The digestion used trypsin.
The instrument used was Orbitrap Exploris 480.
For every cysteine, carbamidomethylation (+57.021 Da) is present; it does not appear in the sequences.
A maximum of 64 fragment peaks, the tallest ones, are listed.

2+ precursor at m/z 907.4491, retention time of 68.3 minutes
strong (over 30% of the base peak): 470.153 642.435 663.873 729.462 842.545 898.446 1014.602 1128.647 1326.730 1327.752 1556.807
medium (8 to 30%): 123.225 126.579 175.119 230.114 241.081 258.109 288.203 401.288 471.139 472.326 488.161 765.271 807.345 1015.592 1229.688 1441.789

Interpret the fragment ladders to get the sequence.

The precursor ion (m/z 907.4491, charge 2+) has a neutral mass of 1812.884 Da.

y-ion ladder, read starting at the C-terminus, from H2O plus a proton (19.018):
y1 175.119: +156.101 = R
y2 288.203: +113.084 = L/I
y3 401.288: +113.085 = L/I
y4 472.326: +71.038 = A
y6 642.435: +170.109 = perhaps A + V, or G + L/I (order unknown)
y7 729.462: +87.027 = S
y8 842.545: +113.083 = L/I
y10 1014.602: +172.057 = perhaps D + G (order unknown)
y11 1128.647: +114.045 = N
y12 1229.688: +101.041 = T
y13 1326.730: +97.042 = P
How far from the last y ion to MH+? 487.16 = a gap of unknown composition

We read the b series from the N-terminus, starting from a proton (1.007):
b2 258.109: +257.102 = perhaps A + W, or C(+57.02) + P, or E + Q (order unknown)
b4 488.161: +230.052 = a mass that would fit D + D

Putting the steps together: <257.102><230.052>PTN<172.057>LS<170.109>ALLR. This is not a full sequence. L = Leu or Ile.

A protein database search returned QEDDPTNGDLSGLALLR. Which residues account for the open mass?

QE accounts for the 257.102 gap (calc. 257.101).
DD accounts for the 230.052 gap (calc. 230.054).
GD accounts for the 172.057 gap (calc. 172.048).
GL accounts for the 170.109 gap (calc. 170.106).
Peptide mass: 1812.885 Da (calculated).

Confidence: near certain, 99%
Explained peaks:
- y1, 175.119
- a2, 230.114
- b2-NH3, 241.081
- b2, 258.109
- y2, 288.203
- y3, 401.288
- b4-H2O, 470.153
- b4-NH3, 471.139
- y4, 472.326
- b4, 488.161
- y6, 642.435
- y13++, 663.873
- y7, 729.462
- y8, 842.545
- precursor-H2O++, 898.446
- y10, 1014.602
- y11, 1128.647
- y12, 1229.688
- y13, 1326.730
- y14, 1441.789
- y15, 1556.807